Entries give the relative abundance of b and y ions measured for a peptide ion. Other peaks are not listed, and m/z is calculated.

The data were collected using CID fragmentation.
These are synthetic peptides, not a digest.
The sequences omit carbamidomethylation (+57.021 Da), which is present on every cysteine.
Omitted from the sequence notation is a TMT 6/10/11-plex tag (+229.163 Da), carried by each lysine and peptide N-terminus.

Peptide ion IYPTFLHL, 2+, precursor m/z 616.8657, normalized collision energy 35
269.161 17 y2+
343.254 3 b1+
382.245 3 y3+
506.318 5 b2+
529.313 4 y4+
551.318 61 b7++
704.418 4 b4+
727.414 3 y6+
851.486 28 b5+
890.477 3 y7+
964.570 100 b6+

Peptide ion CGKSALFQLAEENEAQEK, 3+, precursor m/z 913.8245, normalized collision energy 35
376.276 17 y1+
390.201 2 b1+
402.744 2 b3++
446.260 4 b4++
481.778 14 b5++
505.318 15 y2+
538.775 21 y7++
603.296 1 y8++
611.855 13 b7++
633.377 18 y3+
638.815 1 y9++
675.884 100 b8++
695.357 2 y10++
704.414 39 y4+
732.426 78 b9++
759.386 2 y11++
767.944 70 b10++
804.480 4 b3+
832.920 65 y12++
833.457 32 y5+
889.462 2 y13++
891.512 4 b4+
896.987 30 b12++
947.500 27 y6+
954.008 30 b13++
962.549 4 b5+
1018.530 55 b14++
1054.048 29 b15++
1075.633 8 b6+
1076.542 25 y7+
1118.078 22 b16++
1147.126 2 y16++
1175.636 5 y17++
1182.599 27 b17++
1205.585 21 y8+
1222.702 7 b7+
1276.622 23 y9+
1350.760 5 b8+
1389.706 8 y10+
1463.844 3 b9+
1517.765 3 y11+
1534.882 2 b10+
1663.924 1 b11+
1664.833 3 y12+

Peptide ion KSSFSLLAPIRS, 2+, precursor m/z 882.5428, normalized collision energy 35
385.250 3 y7++
472.288 18 y4+
543.325 10 y5+
545.816 9 y10++
554.842 25 b6++
587.428 24 b1+
589.332 1 y11++
611.384 37 b7++
646.903 32 b8++
656.409 12 y6+
674.460 6 b2+
695.429 6 b9++
751.971 12 b10++
761.492 7 b3+
769.493 22 y7+
830.022 100 b11++
856.525 18 y8+
908.561 7 b4+
995.593 10 b5+
1003.594 9 y9+
1090.625 19 y10+
1108.677 22 b6+
1177.658 37 y11+
1221.761 44 b7+
1292.798 59 b8+
1502.935 6 b10+

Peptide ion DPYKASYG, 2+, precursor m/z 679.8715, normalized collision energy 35
345.197 66 b1+
481.789 22 b4++
507.777 5 y7++
517.308 23 b5++
560.824 47 b6++
605.313 3 b3+
642.355 32 b7++
754.430 6 y5+
917.493 3 y6+
962.571 1 b4+
1014.546 100 y7+

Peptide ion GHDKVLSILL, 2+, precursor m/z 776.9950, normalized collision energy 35
287.192 1 b1+
424.251 2 b2+
445.302 1 y4+
498.306 15 b5++
539.278 28 b3+
554.848 29 b6++
558.386 5 y5+
598.364 34 b7++
633.903 1 y9++
654.906 62 b8++
657.455 2 y6+
711.448 100 b9++
896.535 1 b4+
995.604 2 b5+
1014.712 21 y7+
1108.688 2 b6+
1129.739 2 y8+
1266.798 1 y9+

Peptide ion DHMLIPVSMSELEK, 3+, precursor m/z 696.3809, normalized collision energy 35
307.152 4 b3++
363.694 13 b4++
376.276 40 y1+
420.236 21 b5++
468.762 6 b6++
482.256 6 b2+
483.262 2 y6++
505.318 79 y2+
518.297 10 b7++
526.778 1 y7++
561.813 14 b8++
613.297 11 b3+
618.402 84 y3+
624.839 60 y9++
627.333 7 b9++
670.849 22 b10++
681.381 5 y10++
726.381 62 b4+
735.370 93 b11++
747.445 21 y4+
791.912 97 b12++
834.477 30 y5+
839.465 100 b5+
856.433 87 b13++
965.518 7 y6+
1035.586 6 b7+
1052.550 11 y7+
1122.618 1 b8+
1151.618 1 y8+
1248.671 11 y9+
1253.658 1 b9+

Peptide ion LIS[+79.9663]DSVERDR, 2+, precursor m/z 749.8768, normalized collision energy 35
290.146 10 y2+
337.683 1 y5++
343.254 30 b1+
446.247 14 y3+
456.338 32 b2+
522.211 18 y8++
575.290 10 y4+
578.753 17 y9++
605.308 22 b8++
623.337 71 b3+
662.821 44 b9++
674.358 30 y5+
738.364 81 b4+
761.390 94 y6+
825.396 46 b5+
876.417 34 y7+
924.464 6 b6+
1043.415 20 y8+
1053.507 15 b7+
1156.499 16 y9+
1209.608 10 b8+
1324.635 100 b9+

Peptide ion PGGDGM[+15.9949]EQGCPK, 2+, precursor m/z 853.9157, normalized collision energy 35
376.276 6 y1+
384.244 4 b2+
441.266 5 b3+
473.328 46 y2+
474.245 6 y6++
556.293 100 b4+
613.314 3 b5+
633.359 5 y3+
662.297 1 y10++
690.381 13 y4+
760.350 3 b6+
818.439 20 y5+
889.392 10 b7+
947.482 5 y6+
1017.451 6 b8+
1074.472 4 b9+
1151.539 49 y8+
1234.503 21 b10+
1266.566 2 y9+
1323.587 2 y10+
1331.556 1 b11+
1380.609 1 y11+

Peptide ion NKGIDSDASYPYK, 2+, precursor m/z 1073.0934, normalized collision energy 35
376.276 18 y1+
479.266 1 y6++
539.339 4 y2+
594.835 6 b7++
636.392 77 y3+
637.809 17 y9++
673.869 5 b9++
701.471 6 b2+
755.401 3 b10++
758.492 6 b3+
799.455 16 y4+
803.927 1 b11++
871.577 11 b4+
885.459 4 b12++
886.487 8 y5+
901.490 10 y12++
957.524 76 y6+
986.604 100 b5+
1159.583 60 y8+
1188.662 76 b7+
1259.700 6 b8+
1274.610 7 y9+
1346.732 11 b9+
1387.694 2 y10+
1444.716 6 y11+
1509.795 25 b10+
1769.911 7 b12+
1801.974 1 y12+

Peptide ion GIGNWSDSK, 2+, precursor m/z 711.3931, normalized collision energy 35
287.192 9 b1+
376.276 8 y1+
400.276 10 b2+
457.297 5 b3+
463.308 100 y2+
571.340 14 b4+
578.335 6 y3+
665.367 18 y4+
757.419 10 b5+
844.451 6 b6+
851.446 11 y5+
959.478 94 b7+
965.489 6 y6+
1022.510 20 y7+
1046.510 3 b8+
1135.594 4 y8+

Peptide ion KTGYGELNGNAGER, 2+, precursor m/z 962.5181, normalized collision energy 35
304.162 1 y2+
359.167 3 y7++
361.183 3 y3+
415.709 4 y8++
432.220 8 y4+
508.741 1 y10++
546.263 6 y5+
587.428 88 b1+
590.273 3 y11++
603.284 25 y6+
604.358 14 b7++
618.784 6 y12++
661.379 24 b8++
669.308 3 y13++
688.476 19 b2+
689.890 10 b9++
717.327 22 y7+
745.497 24 b3+
746.912 71 b10++
782.430 40 b11++
810.941 25 b12++
830.411 82 y8+
875.462 100 b13++
908.561 42 b4+
965.582 6 b5+
1016.476 36 y10+
1094.625 88 b6+
1179.539 25 y11+
1207.709 22 b7+
1236.560 44 y12+
1321.752 32 b8+
1337.608 89 y13+
1378.773 10 b9+
1492.816 18 b10+
1563.853 8 b11+
1620.875 4 b12+
1749.917 50 b13+